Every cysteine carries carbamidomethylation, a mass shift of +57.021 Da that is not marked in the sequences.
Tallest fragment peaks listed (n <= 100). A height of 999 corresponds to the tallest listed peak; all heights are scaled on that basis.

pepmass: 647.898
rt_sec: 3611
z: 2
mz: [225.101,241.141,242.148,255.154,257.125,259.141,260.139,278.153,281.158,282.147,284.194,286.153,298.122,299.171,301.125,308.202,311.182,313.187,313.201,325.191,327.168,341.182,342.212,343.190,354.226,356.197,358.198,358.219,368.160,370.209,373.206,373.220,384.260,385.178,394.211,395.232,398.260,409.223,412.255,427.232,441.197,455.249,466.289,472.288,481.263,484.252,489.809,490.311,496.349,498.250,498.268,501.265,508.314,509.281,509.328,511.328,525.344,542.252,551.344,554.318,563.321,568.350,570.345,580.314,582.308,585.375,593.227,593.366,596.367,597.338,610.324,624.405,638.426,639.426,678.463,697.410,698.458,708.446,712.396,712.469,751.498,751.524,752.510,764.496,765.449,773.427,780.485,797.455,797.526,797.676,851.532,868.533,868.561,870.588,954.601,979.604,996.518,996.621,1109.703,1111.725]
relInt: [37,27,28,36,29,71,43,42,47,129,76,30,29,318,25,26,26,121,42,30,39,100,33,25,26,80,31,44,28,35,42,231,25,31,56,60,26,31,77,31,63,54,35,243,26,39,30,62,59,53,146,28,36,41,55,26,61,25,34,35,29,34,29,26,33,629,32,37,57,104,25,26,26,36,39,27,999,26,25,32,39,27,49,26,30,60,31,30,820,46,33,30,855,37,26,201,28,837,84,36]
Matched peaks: y6 at 698.458, y8 at 868.561, y9 at 996.621, y7 at 797.526, y5 at 585.375, b3 at 299.171, y4 at 472.288, y3 at 373.220, y9-NH3 at 979.604, b5 at 498.268, b3-NH3 at 282.147, int(AIQ) at 313.187, b6 at 597.338, y10 at 1109.703, y3-NH3 at 356.197, int(IQAV) at 412.255, y2-NH3 at 259.141, b3-H2O at 281.158, y5-NH3 at 568.350, y8-NH3 at 851.532, b4 at 427.232, b4-H2O at 409.223, y9-H2O²⁺ at 489.809, b6-NH3 at 580.314
Possible peptides:
1) NAIQAVILVPTR, 99%
Elemental formula: C58H103N17O16
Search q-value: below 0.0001
Observed mass: 1293.781 Da
Stretches of unproven order: N1-A2, P10-R12

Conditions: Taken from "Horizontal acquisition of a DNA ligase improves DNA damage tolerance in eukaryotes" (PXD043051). Species of origin: Adineta vaga. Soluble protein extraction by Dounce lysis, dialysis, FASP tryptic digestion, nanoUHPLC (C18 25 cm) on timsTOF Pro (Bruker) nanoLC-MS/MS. The sample: material: whole animal soluble protein extract. For digestion, trypsin was used. Mass spectrometer: timsTOF Pro.